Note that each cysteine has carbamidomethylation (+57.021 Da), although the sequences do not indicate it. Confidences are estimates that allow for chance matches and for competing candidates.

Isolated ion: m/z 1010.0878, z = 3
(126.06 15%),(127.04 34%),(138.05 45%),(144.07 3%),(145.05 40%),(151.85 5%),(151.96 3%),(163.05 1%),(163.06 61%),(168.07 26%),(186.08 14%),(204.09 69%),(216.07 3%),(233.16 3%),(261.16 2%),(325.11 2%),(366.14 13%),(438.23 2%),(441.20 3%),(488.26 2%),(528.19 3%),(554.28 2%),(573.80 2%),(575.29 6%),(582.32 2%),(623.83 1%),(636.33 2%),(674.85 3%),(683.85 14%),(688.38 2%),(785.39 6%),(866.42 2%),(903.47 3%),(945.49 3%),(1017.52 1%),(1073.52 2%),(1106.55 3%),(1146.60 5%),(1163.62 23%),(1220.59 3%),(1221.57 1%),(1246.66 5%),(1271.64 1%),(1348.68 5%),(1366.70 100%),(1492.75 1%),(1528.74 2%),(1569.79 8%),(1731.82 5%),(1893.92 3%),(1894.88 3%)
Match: IFTN[+1864.6342]ISGHFK 90%
Molecular formula: C125H198N16O69; Monoisotopic mass: 3027.2477 Da; Error: -2.0 ppm; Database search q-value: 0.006; Source protein: Mucin-2 (Fcgbpl1, E9PVG8); Residues: 649-658; Measured neutral mass: 3027.242 Da
Peaks accounted for:
* 138.05 = HexNAc fragment oxonium
* 144.07 = HexNAc fragment oxonium
* 168.07 = HexNAc-2H2O oxonium
* 186.08 = HexNAc-H2O oxonium
* 204.09 = HexNAc oxonium
* 233.16 = a2
* 261.16 = b2
* 366.14 = HexHexNAc oxonium
* 488.26 = y4
* 528.19 = Hex2HexNAc oxonium
* 575.29 = y5
* 582.32 = Y0^2
* 683.85 = Y1^2
* 688.38 = y6
* 785.39 = y7-17
* 866.42 = Y3^2
* 903.47 = y8
* 1017.52 = b9
* 1163.62 = Y0
* 1366.70 = Y1
* 1569.79 = Y2
* 1731.82 = Y3
* 1893.92 = Y4

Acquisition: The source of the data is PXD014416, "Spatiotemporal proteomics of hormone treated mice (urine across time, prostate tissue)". Sample species: Mus musculus. Recorded for this sample: material: prostate; treatment: untreated; time: 8 weeks. Enzymatic digestion was performed using trypsin. Fragment spectra were generated by HCD and measured on Q Exactive.